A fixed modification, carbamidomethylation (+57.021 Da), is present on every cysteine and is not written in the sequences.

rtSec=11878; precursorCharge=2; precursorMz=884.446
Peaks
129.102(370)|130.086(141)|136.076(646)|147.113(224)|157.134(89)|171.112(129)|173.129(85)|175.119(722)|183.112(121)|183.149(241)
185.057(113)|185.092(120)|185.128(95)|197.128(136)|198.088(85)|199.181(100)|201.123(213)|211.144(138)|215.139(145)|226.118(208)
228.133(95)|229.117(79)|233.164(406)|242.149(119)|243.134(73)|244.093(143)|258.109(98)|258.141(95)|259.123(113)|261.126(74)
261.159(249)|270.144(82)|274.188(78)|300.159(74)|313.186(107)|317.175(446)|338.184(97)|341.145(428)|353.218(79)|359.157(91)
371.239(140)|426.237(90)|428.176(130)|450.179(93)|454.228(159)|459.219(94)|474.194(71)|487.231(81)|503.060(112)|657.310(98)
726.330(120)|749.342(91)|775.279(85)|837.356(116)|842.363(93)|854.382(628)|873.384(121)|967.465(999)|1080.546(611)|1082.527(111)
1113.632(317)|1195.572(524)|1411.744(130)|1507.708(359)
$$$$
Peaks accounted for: [(175.119, "y1"), (450.179, "y3"), (726.330, "y5"), (854.382, "y6"), (967.465, "y7"), (1080.546, "y8"), (1195.572, "y9"), (1507.708, "y12"), (261.159, "b2"), (837.356, "y6-NH3"), (233.164, "a2"), (173.129, "int. LS-CO"), (183.112, "int. LS-H2O"), (185.092, "int. SP"), (201.123, "int. LS"), (226.118, "int. PQ"), (229.117, "int. DI"), (242.149, "int. IQ"), (244.093, "int. QD"), (341.145, "int. PQD"), (426.237, "int. LSPQ"), (428.176, "int. SPQD"), (454.228, "int. PQDI"), (136.076, "immonium Y")]
Peptide call: FLSPQDIIQYLCDR
Confidence: very likely, 90%
Calculated mass: 1766.8662 Da
Backbone bonds with an ion: 8 of 13
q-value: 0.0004
Protein: Acyl carrier protein (A0AA82N8I4)
Residues: 122-135
Taxon: Schistosoma mansoni

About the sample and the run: The sample derives from Schistosoma mansoni. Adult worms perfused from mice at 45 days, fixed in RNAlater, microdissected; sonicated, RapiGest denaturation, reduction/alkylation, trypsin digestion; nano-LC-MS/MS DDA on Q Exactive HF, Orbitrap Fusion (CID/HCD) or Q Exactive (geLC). Proteolytic enzyme: trypsin.